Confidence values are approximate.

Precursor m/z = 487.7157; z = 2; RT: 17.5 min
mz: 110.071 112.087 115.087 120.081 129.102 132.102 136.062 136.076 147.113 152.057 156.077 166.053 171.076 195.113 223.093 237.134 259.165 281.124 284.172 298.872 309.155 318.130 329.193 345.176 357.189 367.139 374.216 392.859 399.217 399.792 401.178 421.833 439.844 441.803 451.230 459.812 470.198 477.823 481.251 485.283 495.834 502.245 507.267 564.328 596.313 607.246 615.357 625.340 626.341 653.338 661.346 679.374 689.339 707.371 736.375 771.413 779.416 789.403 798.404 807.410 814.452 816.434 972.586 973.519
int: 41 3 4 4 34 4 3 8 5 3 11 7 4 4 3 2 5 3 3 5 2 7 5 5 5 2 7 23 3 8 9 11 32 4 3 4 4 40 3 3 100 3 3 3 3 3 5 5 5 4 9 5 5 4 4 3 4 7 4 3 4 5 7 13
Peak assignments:
* 110.071 = imm H
* 166.053 = y1
* 451.230 = y4
* 607.246 = b6-H2O
Rank 1: AEHGETLAM[Oxidation] (0.85) or something else (0.15)
PTMs: oxidation on M9
Monoisotopic mass: 973.4175 Da
Mass error: -0.7 ppm
Matched intensity: 10%
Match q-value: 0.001

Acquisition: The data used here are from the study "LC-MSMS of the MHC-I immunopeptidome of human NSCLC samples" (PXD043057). This one is from Homo sapiens. Measurement was carried out with no protease digestion. The mass spectrometer was orbitrap.